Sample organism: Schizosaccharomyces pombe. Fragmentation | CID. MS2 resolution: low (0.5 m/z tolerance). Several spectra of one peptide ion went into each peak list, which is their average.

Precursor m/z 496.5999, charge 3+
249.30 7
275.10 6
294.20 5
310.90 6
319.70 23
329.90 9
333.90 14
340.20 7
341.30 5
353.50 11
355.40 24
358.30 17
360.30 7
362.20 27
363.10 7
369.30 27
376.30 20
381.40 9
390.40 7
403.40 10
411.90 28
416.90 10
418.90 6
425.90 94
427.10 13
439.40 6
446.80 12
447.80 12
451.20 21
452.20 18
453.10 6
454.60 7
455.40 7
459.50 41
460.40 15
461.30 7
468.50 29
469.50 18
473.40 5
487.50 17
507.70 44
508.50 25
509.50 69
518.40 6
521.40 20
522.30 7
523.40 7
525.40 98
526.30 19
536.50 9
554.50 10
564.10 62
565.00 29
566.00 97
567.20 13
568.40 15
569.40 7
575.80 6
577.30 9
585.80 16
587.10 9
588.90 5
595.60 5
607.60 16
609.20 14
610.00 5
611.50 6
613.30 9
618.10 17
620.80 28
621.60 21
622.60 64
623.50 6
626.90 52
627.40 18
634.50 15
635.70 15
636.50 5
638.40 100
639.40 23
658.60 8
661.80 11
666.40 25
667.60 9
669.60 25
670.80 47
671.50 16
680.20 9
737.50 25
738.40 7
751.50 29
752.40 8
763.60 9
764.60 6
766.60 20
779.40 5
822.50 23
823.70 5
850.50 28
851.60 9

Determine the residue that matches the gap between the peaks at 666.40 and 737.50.
Peak-to-peak difference 71.10; matches alanine (A), residue mass 71.04.

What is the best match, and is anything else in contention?
- KHDDAVALLYSGAK [near certain]

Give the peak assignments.
| m/z | ion |
|---|---|
| 333.90 | b6^2+ |
| 362.20 | y4 |
| 363.10 | y4 isotope |
| 369.30 | b7^2+ |
| 376.30 | y7^2+ or b10^3+ |
| 411.90 | y8^2+ |
| 425.90 | b8^2+ |
| 525.40 | y5 |
| 526.30 | y5 isotope |
| 554.50 | y11^2+ |
| 564.10 | b10^2+ |
| 607.60 | b11^2+ |
| 626.90 | b12-18^2+ |
| 638.40 | y6 |
| 639.40 | y6 isotope |
| 666.40 | b6 |
| 667.60 | b6 isotope |
| 671.50 | b13^2+ or y13-18^2+ |
| 737.50 | b7 |
| 738.40 | b7 isotope |
| 751.50 | y7 |
| 752.40 | y7 isotope |
| 822.50 | y8 |
| 850.50 | b8 |
| 851.60 | b8 isotope |

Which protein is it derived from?
Golgi to ER traffic protein 4 (get4, O74432), residues 35 to 48.